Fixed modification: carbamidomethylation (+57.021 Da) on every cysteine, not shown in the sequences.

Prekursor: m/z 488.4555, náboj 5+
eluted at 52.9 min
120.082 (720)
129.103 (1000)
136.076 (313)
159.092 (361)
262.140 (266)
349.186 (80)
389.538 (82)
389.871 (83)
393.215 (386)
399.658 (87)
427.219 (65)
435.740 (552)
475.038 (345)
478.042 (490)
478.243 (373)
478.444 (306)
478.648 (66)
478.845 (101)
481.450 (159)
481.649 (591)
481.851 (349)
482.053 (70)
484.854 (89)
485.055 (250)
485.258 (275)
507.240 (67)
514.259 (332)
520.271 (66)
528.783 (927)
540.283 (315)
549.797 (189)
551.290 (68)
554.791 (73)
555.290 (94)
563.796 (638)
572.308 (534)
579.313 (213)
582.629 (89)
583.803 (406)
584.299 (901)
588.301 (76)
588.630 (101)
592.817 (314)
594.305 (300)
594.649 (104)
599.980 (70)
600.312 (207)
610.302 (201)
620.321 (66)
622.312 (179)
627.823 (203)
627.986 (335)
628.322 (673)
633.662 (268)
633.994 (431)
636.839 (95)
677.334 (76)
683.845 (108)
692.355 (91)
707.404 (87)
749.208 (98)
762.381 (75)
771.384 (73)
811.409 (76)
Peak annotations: 120.082 (Imm-F), 136.076 (Imm-Y), 159.092 (Imm-W), 262.140 (y2), 349.186 (YKG internal), 393.215 (b3), 435.740 (y7^2), 478.243 (WYK internal), 484.854 (parent-18^5), 485.055 (parent-17^5), 485.258 (parent-17^5 isotope), 514.259 (b8^2), 520.271 (y8-17^2), 528.783 (y8^2), 540.283 (b4), 554.791 (b9-18^2), 555.290 (b9-18^2 isotope), 563.796 (b9^2), 579.313 (y5), 583.803 (y9-18^2), 584.299 (y9-17^2), 592.817 (y9^2), 599.980 (y14^3), 627.823 (b10^2), 633.662 (y15^3), 633.994 (y15^3 isotope), 707.404 (y6), 762.381 (y12-17^2)
Proposed peptide: KTYFTEKEVQQWYKGFIKD
Match confidence: secure, 99%
Other contenders: none found
Calculated monoisotopic mass: 2437.2318 Da
Error: +3.8 ppm
Explained intensity: 54%
Measured neutral mass: 2437.241 Da
Order not fixed by the main ion series: K1-Y3, E6-E8, G15-I17, K18-D19

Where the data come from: Sampled organism(s): Homo sapiens. Precursors were fragmented using HCD.